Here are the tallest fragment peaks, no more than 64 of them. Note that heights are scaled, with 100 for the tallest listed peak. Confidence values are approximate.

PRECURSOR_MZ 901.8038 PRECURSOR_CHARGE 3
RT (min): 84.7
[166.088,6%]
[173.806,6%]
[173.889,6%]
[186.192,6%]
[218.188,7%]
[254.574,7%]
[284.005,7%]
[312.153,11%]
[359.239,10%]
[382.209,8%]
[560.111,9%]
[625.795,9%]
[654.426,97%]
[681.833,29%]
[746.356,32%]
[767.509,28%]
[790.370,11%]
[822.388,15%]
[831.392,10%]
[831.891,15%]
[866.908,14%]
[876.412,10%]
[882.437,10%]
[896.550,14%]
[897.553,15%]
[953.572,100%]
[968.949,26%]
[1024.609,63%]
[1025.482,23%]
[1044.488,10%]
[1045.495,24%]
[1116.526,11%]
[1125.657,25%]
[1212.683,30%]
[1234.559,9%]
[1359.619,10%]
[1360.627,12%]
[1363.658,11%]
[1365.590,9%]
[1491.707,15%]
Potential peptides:
* KTFSHELSDFGLESTAGEIPVVAIR (good, 90%)
Mods: none
Bond coverage: 10 of 24
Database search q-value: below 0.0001
Order taken from the database: K1-D9, F10-L12, P20-V22, A23-R25
Fragment matches: 359.239 y3; 654.426 y6; 767.509 y7; 896.550 y8; 953.572 y9; 1024.609 y10; 1125.657 y11; 1212.683 y12; 1045.495 b9; 681.833 b12²⁺; 1491.707 b13; 746.356 b13²⁺; 968.949 b18²⁺; 1025.482 b19²⁺; 831.392 b15-H2O²⁺; 866.908 b16-H2O²⁺; 831.891 b15-H2O²⁺ isotope; 897.553 y8 isotope

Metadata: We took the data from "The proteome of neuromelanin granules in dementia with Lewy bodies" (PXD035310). The sample analysed here came from Homo sapiens. The proteins were cleaved with trypsin. MS/MS on Orbitrap Fusion Lumos, fragmentation by HCD.